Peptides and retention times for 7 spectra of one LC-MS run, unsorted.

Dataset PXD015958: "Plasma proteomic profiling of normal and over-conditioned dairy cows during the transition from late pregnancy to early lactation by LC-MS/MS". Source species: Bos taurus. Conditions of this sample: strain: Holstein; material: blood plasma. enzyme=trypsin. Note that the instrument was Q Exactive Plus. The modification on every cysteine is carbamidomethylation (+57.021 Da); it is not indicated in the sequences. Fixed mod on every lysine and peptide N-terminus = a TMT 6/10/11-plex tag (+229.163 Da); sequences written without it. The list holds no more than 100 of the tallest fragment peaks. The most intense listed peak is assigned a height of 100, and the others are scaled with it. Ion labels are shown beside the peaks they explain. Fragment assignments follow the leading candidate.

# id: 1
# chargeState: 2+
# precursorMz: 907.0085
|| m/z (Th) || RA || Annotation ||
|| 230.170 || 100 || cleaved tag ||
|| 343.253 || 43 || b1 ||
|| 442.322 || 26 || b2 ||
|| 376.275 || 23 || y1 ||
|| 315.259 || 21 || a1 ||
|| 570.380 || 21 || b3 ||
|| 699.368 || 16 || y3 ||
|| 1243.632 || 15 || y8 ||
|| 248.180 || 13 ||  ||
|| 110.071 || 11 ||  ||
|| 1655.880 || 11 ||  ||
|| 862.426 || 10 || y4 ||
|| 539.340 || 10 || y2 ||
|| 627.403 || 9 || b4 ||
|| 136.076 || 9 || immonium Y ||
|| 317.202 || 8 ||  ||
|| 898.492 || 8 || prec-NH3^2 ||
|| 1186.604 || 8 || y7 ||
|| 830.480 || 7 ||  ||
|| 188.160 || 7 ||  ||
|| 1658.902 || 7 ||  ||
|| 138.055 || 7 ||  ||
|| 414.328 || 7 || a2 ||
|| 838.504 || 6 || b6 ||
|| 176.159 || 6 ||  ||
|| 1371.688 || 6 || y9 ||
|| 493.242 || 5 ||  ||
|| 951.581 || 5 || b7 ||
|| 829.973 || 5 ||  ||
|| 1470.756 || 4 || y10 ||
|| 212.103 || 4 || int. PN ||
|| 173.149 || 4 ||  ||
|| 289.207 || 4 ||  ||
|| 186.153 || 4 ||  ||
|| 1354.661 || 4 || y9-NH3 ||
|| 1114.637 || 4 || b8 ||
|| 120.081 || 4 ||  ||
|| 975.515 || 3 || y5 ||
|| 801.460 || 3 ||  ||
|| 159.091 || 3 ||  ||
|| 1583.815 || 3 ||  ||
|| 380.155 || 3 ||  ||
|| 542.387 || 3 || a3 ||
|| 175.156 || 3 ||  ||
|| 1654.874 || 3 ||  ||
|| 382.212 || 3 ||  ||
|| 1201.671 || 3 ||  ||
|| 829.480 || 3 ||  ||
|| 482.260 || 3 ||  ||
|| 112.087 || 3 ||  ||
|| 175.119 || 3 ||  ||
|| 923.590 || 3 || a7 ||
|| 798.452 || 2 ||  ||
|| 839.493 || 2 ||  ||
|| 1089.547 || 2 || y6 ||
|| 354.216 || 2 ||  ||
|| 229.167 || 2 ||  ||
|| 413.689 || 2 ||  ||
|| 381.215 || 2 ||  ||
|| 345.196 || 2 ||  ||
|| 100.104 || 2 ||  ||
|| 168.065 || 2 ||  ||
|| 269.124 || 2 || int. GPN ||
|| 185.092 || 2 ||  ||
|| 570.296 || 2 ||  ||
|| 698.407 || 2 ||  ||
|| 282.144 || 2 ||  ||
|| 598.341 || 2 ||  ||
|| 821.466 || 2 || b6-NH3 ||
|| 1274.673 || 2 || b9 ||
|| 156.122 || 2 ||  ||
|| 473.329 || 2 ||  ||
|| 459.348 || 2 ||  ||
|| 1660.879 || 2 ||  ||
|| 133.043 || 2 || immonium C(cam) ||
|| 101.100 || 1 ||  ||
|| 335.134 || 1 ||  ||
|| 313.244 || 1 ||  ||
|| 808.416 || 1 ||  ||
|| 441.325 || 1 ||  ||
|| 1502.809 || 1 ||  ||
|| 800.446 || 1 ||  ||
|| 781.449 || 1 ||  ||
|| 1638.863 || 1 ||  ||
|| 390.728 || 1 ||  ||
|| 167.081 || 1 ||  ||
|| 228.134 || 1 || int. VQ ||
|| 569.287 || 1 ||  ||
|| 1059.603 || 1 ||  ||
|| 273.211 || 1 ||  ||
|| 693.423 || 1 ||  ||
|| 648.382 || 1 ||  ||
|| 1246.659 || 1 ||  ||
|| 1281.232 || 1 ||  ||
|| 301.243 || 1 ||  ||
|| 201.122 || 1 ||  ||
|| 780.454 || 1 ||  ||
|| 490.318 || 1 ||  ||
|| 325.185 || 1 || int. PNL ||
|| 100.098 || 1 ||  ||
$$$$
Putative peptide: LVQGPNLYCYK
Match confidence: confident, 99%
Alternative assignments: nothing close
Elution time: 76.9 minutes

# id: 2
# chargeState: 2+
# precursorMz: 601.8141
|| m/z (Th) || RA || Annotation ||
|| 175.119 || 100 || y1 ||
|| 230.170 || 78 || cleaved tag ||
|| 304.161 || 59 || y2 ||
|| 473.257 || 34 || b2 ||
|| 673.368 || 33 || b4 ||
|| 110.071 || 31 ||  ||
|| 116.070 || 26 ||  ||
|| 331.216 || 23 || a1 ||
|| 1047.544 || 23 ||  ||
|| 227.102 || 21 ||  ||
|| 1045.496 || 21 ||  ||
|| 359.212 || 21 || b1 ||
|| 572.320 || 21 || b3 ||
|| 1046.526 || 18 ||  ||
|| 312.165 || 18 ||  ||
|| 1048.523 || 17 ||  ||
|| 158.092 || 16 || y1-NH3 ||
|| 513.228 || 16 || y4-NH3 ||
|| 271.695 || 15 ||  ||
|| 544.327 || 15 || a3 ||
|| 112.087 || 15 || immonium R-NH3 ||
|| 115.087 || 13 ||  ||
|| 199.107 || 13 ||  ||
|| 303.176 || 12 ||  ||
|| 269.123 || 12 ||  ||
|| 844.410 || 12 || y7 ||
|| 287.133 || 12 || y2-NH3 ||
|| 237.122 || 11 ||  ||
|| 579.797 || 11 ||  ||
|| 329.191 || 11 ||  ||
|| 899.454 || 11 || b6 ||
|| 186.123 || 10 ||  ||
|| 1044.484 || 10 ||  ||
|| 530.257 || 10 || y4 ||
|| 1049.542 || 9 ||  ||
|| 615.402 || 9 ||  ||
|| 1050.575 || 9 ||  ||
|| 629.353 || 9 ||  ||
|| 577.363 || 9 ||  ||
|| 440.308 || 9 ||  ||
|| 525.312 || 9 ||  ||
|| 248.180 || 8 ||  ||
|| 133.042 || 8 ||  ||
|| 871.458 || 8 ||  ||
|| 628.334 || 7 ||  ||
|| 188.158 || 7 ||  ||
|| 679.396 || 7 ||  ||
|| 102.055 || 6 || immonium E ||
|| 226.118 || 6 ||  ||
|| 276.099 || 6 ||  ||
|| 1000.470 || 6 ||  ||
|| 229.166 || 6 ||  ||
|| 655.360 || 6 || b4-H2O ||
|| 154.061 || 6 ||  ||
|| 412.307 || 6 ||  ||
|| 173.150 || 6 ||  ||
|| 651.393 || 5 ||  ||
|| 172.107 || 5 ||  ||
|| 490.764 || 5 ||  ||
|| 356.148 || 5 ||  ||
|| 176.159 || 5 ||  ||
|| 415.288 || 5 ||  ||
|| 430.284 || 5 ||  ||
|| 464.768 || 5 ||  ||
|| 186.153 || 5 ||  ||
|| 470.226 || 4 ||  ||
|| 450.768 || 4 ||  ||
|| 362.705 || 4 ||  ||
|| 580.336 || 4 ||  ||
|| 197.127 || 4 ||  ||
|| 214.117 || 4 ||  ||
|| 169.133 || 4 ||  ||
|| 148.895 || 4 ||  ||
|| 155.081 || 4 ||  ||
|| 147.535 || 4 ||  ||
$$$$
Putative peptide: ENVTPEER
Match confidence: confident, 98%
Alternative assignments: nothing close
Elution time: 36.8 minutes

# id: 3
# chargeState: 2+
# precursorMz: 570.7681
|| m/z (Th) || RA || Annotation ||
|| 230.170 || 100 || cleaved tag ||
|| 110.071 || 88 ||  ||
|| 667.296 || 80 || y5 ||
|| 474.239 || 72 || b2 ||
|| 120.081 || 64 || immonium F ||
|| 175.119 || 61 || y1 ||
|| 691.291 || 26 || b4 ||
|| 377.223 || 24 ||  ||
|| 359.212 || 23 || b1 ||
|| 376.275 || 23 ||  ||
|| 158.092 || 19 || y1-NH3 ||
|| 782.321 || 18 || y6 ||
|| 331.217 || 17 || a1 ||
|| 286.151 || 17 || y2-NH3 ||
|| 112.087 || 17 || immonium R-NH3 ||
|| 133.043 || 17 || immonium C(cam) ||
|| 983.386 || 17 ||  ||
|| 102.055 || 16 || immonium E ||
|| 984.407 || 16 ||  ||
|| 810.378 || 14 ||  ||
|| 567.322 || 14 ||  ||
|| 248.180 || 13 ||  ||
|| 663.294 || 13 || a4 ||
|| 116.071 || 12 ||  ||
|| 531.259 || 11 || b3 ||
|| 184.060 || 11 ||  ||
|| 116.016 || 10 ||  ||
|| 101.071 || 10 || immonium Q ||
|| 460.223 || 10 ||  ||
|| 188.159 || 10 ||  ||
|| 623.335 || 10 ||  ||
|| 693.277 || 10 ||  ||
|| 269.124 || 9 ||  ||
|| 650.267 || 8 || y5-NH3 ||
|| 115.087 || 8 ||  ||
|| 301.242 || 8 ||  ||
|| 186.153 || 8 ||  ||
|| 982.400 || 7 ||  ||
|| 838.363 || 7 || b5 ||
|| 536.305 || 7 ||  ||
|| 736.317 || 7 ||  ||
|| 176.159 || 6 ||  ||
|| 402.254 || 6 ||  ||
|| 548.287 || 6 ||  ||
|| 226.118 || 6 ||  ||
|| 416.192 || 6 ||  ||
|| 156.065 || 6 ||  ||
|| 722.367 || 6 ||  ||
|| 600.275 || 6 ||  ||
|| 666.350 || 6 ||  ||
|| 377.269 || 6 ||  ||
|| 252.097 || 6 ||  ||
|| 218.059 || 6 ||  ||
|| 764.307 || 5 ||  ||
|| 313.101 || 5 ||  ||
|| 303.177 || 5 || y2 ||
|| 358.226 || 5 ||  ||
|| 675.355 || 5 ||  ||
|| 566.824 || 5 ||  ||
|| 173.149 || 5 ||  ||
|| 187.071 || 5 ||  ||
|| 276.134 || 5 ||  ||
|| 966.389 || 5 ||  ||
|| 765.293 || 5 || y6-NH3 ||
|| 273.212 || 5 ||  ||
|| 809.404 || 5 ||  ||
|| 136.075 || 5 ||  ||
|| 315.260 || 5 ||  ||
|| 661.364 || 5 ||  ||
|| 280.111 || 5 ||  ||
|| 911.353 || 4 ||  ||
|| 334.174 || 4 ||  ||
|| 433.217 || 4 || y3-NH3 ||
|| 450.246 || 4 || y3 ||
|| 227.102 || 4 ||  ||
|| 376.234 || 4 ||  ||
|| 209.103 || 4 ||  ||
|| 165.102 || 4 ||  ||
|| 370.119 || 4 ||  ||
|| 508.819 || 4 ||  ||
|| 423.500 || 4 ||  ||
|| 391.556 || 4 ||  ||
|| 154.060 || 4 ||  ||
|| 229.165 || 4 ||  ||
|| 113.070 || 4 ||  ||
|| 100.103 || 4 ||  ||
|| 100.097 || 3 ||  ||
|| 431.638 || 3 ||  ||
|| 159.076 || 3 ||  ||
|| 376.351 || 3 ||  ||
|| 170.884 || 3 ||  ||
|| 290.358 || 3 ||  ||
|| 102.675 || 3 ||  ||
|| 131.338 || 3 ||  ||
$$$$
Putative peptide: EN[Deamidated]GCFQR
Match confidence: confident, 99%
Alternative assignments: nothing close
Elution time: 40.0 minutes

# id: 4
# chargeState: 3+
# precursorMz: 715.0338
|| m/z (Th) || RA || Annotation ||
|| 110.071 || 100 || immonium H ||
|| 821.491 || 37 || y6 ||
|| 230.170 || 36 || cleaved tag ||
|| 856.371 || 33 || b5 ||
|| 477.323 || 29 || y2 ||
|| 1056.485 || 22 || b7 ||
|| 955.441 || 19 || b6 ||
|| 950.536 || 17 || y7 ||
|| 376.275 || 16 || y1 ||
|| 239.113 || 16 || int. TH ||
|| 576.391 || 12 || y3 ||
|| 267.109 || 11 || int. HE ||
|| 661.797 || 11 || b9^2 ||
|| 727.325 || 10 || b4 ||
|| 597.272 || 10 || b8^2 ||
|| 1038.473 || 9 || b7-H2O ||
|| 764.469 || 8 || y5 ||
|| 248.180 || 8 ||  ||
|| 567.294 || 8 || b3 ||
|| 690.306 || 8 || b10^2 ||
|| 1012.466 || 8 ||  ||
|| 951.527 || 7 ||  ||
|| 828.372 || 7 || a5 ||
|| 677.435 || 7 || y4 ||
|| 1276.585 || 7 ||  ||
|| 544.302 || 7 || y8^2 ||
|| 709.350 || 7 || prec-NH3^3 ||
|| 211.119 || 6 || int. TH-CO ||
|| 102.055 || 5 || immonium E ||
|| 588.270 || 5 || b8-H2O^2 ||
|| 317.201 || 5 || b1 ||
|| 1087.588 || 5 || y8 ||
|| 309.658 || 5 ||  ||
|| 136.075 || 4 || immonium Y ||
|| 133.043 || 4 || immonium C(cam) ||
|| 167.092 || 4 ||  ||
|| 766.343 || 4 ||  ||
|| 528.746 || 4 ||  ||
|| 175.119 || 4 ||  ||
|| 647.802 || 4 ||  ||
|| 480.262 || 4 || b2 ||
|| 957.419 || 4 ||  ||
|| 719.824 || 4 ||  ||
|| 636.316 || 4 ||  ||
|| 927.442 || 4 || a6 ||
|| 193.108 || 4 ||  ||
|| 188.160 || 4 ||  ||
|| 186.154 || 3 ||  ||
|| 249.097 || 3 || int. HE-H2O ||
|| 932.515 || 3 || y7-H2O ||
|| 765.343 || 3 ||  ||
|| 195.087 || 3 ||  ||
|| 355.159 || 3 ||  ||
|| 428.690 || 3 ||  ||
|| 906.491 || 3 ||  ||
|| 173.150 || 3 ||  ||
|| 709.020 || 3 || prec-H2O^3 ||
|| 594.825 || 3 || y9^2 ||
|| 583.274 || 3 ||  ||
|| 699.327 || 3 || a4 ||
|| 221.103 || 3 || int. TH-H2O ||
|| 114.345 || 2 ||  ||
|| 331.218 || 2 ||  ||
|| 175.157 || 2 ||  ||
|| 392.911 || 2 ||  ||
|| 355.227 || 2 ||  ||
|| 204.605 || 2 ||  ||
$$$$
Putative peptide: SYSCEVTHEGSTVTK
Match confidence: fairly confident, 90%
Alternative assignments: nothing close
Elution time: 48.5 minutes

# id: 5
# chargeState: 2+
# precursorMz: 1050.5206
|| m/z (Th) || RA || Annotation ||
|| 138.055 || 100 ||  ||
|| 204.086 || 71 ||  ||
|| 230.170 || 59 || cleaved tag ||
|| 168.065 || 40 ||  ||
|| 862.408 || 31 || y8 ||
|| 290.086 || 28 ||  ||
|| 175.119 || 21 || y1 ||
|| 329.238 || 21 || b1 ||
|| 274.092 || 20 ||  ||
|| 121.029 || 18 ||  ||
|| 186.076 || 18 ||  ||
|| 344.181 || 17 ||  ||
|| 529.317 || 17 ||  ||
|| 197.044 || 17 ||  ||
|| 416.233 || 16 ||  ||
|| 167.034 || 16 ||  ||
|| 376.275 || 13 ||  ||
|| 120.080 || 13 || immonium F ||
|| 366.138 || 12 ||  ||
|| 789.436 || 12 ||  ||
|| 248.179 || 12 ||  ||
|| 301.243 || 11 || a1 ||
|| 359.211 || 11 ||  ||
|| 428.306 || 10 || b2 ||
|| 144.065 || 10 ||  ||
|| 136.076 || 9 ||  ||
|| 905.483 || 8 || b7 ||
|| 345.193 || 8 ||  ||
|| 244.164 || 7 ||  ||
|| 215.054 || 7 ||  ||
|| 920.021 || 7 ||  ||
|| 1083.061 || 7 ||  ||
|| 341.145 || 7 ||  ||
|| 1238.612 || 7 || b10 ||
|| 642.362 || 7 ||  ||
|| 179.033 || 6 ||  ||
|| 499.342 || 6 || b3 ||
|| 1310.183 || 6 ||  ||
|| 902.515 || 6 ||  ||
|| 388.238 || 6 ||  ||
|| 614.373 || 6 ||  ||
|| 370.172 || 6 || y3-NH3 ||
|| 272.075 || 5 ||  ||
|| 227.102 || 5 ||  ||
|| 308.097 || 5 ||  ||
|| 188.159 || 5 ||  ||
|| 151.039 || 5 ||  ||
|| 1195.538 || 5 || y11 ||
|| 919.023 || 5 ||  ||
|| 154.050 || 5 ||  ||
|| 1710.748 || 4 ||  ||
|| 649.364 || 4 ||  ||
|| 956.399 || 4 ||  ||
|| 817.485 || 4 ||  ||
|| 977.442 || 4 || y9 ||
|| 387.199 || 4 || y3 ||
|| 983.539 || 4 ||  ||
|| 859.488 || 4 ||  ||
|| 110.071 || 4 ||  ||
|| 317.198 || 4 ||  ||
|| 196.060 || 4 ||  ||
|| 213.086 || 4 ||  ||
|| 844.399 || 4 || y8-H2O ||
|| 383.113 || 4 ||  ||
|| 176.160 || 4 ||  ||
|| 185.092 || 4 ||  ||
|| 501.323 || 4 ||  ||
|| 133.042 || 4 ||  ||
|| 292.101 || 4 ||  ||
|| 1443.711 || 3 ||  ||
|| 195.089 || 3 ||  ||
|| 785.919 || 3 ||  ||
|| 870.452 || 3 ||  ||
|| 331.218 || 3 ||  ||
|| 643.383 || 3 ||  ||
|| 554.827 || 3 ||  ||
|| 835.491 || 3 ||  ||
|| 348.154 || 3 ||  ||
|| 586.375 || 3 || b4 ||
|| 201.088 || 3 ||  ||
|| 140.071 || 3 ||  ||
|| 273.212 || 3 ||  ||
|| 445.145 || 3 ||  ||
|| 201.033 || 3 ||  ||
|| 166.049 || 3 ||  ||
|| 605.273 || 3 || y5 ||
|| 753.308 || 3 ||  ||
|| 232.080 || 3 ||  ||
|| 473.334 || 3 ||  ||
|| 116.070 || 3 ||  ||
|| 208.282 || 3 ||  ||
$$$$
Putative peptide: VVASGFDFAN[Deamidated]GISMSPDR
Match confidence: confident, 99%
Alternative assignments: nothing close
Elution time: 90.1 minutes

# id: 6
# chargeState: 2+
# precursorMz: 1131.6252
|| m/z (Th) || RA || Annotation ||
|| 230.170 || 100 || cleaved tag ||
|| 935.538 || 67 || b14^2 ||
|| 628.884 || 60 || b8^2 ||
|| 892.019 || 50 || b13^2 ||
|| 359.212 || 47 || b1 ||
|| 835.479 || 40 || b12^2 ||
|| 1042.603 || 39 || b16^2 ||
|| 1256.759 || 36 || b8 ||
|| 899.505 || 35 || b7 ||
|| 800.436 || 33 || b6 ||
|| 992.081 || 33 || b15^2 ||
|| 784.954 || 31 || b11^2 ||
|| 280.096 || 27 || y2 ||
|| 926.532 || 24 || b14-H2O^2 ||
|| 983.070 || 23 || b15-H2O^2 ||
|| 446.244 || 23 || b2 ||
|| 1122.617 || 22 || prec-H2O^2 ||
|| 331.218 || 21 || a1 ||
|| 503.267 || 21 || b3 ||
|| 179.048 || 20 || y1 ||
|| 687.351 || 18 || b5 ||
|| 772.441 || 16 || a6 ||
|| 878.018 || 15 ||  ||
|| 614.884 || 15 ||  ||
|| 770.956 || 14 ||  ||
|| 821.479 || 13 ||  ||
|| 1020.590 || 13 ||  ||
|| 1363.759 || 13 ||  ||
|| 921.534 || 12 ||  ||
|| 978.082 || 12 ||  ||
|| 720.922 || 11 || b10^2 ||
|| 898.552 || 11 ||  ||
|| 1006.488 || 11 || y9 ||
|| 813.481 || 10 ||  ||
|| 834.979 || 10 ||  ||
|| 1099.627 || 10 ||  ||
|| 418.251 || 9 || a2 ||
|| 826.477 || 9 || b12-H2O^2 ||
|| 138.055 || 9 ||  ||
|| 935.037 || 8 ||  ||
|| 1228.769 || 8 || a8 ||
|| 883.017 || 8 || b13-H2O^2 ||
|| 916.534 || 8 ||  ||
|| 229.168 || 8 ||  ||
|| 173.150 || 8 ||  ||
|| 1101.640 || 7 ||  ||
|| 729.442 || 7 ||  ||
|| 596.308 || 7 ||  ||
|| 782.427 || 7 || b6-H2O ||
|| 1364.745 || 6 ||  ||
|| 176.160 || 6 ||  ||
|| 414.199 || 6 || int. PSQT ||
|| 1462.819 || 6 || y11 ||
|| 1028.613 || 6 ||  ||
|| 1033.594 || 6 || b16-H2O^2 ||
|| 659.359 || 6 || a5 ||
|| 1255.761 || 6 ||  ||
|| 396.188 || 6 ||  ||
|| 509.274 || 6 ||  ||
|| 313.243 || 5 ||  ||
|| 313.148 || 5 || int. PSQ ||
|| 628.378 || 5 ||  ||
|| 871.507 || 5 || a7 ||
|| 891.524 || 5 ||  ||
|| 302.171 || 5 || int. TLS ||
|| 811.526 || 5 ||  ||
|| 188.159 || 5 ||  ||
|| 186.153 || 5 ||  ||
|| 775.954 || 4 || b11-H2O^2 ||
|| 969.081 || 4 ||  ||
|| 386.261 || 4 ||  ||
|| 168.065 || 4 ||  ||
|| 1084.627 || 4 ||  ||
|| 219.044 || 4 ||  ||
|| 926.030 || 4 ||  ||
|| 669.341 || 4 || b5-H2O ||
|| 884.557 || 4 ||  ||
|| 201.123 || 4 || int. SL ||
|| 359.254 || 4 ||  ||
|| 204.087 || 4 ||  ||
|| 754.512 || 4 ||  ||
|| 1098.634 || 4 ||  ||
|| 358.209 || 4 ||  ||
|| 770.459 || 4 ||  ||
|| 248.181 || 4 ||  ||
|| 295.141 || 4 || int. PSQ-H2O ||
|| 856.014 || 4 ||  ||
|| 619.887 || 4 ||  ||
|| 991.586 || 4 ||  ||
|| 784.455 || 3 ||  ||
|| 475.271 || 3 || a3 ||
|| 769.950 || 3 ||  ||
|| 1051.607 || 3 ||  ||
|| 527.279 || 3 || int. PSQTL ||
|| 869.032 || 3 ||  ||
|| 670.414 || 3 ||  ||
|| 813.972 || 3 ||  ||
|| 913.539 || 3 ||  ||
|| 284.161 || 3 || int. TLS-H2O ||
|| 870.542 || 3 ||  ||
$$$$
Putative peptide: ESGPSLVKPSQTLSLTC
Match confidence: confident, 99%
Alternative assignments: nothing close
Elution time: 76.5 minutes

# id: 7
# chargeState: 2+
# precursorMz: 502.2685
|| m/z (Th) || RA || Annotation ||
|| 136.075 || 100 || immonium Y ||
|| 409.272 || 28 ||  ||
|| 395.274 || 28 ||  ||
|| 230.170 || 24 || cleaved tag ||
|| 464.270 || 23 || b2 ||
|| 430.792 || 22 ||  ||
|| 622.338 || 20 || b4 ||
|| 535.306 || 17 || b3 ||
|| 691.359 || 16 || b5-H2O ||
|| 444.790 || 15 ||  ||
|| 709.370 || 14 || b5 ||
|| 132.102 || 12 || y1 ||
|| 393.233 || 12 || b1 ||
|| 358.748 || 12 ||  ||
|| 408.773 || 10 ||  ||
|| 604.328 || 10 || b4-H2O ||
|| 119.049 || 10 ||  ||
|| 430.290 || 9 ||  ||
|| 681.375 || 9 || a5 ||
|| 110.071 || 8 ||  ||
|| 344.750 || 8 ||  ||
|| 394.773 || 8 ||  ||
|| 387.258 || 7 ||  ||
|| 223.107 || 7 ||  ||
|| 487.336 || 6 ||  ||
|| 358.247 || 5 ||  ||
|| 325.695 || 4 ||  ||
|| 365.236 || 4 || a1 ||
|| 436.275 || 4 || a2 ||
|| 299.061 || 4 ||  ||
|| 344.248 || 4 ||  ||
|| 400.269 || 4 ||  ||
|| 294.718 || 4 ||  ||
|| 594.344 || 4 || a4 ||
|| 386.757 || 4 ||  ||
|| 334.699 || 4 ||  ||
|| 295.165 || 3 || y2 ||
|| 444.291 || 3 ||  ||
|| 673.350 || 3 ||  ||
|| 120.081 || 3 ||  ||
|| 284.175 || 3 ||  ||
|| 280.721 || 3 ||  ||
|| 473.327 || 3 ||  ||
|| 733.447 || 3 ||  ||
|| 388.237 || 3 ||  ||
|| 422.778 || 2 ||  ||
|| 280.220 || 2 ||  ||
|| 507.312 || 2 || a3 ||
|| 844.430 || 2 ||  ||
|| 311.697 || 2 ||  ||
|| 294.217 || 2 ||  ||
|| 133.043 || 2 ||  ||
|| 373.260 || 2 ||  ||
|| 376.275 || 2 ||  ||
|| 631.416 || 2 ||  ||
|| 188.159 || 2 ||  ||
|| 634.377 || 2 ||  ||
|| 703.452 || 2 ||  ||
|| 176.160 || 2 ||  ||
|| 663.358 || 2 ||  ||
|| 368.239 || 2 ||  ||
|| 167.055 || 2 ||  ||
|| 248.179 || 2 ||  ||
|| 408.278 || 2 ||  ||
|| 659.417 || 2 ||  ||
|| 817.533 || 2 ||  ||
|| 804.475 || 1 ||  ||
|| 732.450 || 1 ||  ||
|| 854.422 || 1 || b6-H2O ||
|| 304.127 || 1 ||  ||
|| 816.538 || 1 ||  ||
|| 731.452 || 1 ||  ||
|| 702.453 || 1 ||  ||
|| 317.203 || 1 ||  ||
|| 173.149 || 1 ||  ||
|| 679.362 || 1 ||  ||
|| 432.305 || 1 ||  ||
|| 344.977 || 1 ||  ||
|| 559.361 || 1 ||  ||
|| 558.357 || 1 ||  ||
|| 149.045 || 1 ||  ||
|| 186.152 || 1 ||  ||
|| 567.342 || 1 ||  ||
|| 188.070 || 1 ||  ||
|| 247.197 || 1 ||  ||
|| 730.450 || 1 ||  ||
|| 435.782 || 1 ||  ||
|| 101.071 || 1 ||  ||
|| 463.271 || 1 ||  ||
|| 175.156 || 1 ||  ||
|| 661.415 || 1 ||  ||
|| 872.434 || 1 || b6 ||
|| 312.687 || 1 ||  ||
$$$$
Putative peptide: YAASSYL
Match confidence: confident, 98%
Alternative assignments: nothing close
Elution time: 75.6 minutes